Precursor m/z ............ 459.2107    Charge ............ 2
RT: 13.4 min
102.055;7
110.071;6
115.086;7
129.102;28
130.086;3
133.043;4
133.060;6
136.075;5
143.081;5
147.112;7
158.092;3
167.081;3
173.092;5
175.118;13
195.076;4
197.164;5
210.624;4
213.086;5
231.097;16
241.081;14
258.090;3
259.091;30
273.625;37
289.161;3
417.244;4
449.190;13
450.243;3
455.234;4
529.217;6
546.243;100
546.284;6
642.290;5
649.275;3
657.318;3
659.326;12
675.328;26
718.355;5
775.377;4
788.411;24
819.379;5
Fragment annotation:
102.055 → a1
133.043 → immonium C(cam)
158.092 → y1-NH3
175.118 → y1
231.097 → a2
241.081 → b2-H2O
258.090 → int. PC[Carbamidomethyl]
259.091 → b2
273.625 → y4++
289.161 → y2
449.190 → y3
529.217 → y4-NH3
546.243 → y4
659.326 → y5
Candidate: EEIPC[Carbamidomethyl]NR (0.99)
PTMs: carbamidomethylation on C5 | Elemental formula: C36H60N12O14S | Theoretical neutral mass: 916.4073 Da | Precursor error: -0.5 ppm | Bonds covered: 5 of 6 | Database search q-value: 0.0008

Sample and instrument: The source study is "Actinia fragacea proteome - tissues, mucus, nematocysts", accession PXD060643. Taxon: Actinia fragacea. Conditions of this sample: extract: SDT buffer protein extract, trypsin digest. Enzyme used for proteolysis: trypsin. Instrument used: Q Exactive HF.